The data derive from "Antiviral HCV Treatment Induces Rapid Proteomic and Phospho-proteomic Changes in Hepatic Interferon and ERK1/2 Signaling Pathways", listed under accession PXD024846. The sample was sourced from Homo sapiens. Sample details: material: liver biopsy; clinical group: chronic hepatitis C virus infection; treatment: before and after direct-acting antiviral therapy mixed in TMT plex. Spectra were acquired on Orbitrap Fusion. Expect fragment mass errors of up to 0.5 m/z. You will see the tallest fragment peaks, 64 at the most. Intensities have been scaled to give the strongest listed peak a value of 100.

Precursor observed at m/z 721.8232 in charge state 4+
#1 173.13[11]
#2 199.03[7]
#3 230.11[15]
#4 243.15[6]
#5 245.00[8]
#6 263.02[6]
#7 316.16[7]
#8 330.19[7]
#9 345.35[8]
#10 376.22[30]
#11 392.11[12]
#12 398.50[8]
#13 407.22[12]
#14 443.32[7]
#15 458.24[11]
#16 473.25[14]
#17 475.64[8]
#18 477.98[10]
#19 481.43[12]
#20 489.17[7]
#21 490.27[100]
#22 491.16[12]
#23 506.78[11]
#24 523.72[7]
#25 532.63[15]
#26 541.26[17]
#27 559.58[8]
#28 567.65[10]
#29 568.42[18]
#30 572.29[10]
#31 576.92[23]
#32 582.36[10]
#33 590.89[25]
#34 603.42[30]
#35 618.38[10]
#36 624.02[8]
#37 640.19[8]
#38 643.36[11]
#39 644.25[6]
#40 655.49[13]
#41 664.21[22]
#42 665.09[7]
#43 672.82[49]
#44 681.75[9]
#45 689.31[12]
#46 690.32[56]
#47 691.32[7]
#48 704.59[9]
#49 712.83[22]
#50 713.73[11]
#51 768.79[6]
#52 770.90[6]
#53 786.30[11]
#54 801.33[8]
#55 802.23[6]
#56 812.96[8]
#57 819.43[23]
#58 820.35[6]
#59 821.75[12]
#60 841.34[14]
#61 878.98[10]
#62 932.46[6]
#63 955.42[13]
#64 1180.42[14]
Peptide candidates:
* [TMT6plex]-DINAS[Phospho]ENGS[Phospho]VM[Oxidation]DEANLESLNK[TMT6plex] - 0.99
Mods: a TMT 6/10/11-plex tag on the N-terminus, phosphorylation on S5, phosphorylation on S9, oxidation on M11 and a TMT 6/10/11-plex tag on K21
From protein: Solute carrier organic anion transporter family member 1B1 (SLCO1B1, Q9Y6L6)
Species: Homo sapiens
Fragment assignments:
m/z 376.22: y1 +K[TMT6plex]
m/z 490.27: y2 +N
m/z 603.42: y3 +L
m/z 690.32: y4 +S
m/z 819.43: y5 +E
m/z 932.46: y6 +L
m/z 523.72: y7²⁺ +N
m/z 624.02: y9²⁺ +EA
m/z 681.75: y10²⁺ +D
m/z 458.24: b2 +[TMT6plex]-DI
m/z 572.29: b3 +N
m/z 643.36: b4 +A
m/z 473.25: y2-NH3
m/z 801.33: y5-H2O
m/z 878.98: y13-H2O²⁺
m/z 841.34: b6-H3PO4
m/z 955.42: b7-H3PO4
m/z 640.19: b10-H3PO4²⁺
m/z 770.90: b12-H3PO4²⁺
m/z 672.82: y10-H2O²⁺ or y10-NH3²⁺
m/z 491.16: y2 13C
m/z 691.32: y4 13C
m/z 820.35: y5 13C